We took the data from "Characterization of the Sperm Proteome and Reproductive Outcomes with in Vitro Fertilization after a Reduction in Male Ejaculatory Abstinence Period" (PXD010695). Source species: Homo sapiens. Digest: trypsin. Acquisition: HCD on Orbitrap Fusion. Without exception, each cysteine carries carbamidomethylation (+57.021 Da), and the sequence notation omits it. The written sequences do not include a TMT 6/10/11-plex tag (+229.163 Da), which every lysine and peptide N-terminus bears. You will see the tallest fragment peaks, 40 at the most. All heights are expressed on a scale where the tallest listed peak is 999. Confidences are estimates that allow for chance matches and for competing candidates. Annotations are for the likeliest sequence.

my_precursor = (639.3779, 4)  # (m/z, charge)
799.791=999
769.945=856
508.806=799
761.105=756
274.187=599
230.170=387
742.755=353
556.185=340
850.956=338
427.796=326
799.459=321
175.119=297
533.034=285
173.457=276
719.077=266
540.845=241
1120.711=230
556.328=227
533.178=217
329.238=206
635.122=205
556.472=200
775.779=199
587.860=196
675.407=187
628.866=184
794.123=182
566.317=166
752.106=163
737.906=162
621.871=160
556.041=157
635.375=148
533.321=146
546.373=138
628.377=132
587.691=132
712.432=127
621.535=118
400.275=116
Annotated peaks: 175.119 (y1), 230.170 (cleaved tag), 274.187 (y2), 329.238 (b1), 400.275 (b2), 427.796 (b4++), 508.806 (y6++), 540.845 (b6++), 566.317 (y7++), 635.122 (prec-NH3++++), 635.375 (prec-NH3++++ iso1), 675.407 (b12+++), 712.432 (b9++), 719.077 (y14+++), 737.906 (y10++), 742.755 (y15+++), 761.105 (b14+++), 769.945 (b10++), 794.123 (b15+++), 850.956 (y12++)
Best candidate: VAPKPELTEDQKQEVR - confident, 99%
Mods: only the fixed ones; Elemental formula: C104[13C]12H195N26[15N]3O34; Monoisotopic mass: 2553.4735 Da; Matched intensity: 58%; Bonds covered: 9 of 15; Neutral mass: 2553.482 Da; Order taken from the database: P3-K4, P5-E6, L7-E9, Q11-K12, Q13-E14